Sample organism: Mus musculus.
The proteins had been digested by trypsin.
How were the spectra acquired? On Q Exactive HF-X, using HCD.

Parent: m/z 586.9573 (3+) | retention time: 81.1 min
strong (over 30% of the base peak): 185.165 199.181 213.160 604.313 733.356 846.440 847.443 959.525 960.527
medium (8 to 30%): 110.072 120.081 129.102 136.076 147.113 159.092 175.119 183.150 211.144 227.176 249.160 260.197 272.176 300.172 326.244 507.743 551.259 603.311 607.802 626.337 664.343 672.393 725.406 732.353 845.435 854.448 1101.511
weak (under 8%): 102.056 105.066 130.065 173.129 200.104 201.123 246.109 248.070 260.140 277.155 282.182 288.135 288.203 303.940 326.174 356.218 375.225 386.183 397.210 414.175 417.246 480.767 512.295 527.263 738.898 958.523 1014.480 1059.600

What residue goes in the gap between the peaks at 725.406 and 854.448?
Subtraction gives 129.042, which matches the residue mass of glutamate (E) (129.043).

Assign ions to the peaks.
[(102.06, "Imm-E"), (110.07, "Imm-H"), (159.09, "Imm-W"), (175.12, "y1"), (246.11, "b3"), (288.20, "y2"), (414.18, "b4-H2O"), (507.74, "y8²⁺"), (512.30, "y4"), (527.26, "b5-H2O"), (551.26, "y9²⁺"), (607.80, "y10²⁺"), (626.34, "y5"), (664.34, "y11²⁺"), (725.41, "y6"), (854.45, "y7"), (1014.48, "y8"), (1101.51, "y9")]

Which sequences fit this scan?
SGTWLISC[+57.0215]EVNSHLR - secure, 99%

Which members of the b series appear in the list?
b3.